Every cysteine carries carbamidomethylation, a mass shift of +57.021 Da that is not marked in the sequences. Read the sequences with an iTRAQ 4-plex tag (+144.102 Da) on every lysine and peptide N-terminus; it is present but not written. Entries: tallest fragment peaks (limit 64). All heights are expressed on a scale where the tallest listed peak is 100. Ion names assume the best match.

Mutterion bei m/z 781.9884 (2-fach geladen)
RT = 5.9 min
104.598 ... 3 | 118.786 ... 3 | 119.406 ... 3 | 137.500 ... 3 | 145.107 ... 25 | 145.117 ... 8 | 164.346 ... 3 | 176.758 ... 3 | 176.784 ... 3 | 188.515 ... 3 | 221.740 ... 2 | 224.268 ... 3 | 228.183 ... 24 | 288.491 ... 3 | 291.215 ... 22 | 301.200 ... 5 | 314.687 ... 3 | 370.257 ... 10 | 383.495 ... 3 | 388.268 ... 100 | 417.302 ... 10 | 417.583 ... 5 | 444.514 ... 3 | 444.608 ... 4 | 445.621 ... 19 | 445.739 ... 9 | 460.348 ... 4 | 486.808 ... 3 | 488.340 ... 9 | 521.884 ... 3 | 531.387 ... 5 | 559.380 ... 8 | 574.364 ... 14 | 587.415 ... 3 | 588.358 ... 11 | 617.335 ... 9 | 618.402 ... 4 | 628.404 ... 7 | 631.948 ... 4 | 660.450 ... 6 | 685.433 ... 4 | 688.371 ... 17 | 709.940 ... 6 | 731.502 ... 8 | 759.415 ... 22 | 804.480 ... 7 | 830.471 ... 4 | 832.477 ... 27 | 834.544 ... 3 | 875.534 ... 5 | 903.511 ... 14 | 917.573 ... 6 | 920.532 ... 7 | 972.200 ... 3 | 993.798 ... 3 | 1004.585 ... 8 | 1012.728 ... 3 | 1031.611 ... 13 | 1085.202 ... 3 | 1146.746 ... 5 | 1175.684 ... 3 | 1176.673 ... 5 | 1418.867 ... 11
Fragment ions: 145.11 = cleaved tag | 291.22 = y1 | 370.26 = y2-H2O | 388.27 = y2 | 417.30 = b1 | 460.35 = a2 | 488.34 = b2 | 531.39 = a3 | 559.38 = b3 | 588.36 = b8(2+) | 628.40 = b4-H2O | 660.45 = y3 | 685.43 = b5-H2O | 731.50 = y4 | 804.48 = a6 | 832.48 = b6 | 903.51 = b7 | 917.57 = y6 | 1004.59 = y7
Peptide call: KAASGEAKPK
Posterior probability: 0.99
Molecular formula: C58[13C]12H123N17[15N]4O18
Monoisotopic mass: 1561.9639 Da
Precursor mass error: -1.1 ppm
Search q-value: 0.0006
Precursor neutral mass: 1561.962 Da
Order taken from the database: G5-E6

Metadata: Species of origin: Homo sapiens. Conditions of this sample: strain: HCT116; material: cells; health: colorectal cancer; itraq mix: metastatic clone (116, 117) vs non-metastatic parent clone (114, 115). The peptides come from proteins digested with trypsin. Instrument for these spectra: LTQ Orbitrap Velos.